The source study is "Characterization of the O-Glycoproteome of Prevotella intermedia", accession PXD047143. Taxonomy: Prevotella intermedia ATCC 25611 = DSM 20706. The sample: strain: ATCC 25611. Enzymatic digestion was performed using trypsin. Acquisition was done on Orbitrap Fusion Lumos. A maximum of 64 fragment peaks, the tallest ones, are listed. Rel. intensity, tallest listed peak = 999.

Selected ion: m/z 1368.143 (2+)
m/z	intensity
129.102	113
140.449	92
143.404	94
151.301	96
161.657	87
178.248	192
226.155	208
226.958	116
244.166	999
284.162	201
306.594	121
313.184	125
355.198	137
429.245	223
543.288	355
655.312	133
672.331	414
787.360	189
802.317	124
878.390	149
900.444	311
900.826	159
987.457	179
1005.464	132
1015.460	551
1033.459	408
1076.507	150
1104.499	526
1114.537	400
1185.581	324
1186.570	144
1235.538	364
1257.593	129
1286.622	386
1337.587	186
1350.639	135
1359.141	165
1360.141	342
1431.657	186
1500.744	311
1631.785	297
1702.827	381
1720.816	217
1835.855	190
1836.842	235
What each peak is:
244.166: y2
429.245: y4
543.288: y5
672.331: y6
787.360: y7
900.444: y8
1015.460: y9
1114.537: y10
1185.581: y11
1286.622: y12
1500.744: y14
1631.785: y15
1702.827: y16
1033.459: b10
1104.499: b11
1235.538: b12
1720.816: b17
1835.855: b18
129.102: y1-H2O
226.155: y2-H2O
355.198: y3-NH3
655.312: y6-NH3
284.162: b3-H2O
878.390: b9-H2O
1431.657: b14-H2O
1005.464: a10
1076.507: a11
1359.141: precursor-H2O^2
ID: ISTFDSGSTHAMTLTAVDLDENGQPK, 99%
PTMs: none
Molecular formula: C115H183N31O44S
Calculated monoisotopic mass: 2734.2756 Da
Backbone bonds with an ion: 13 of 25
Precursor neutral mass: 2734.271 Da
Order not shown by the fragments: I1-H10, T13-L14, G23-Q24, P25-K26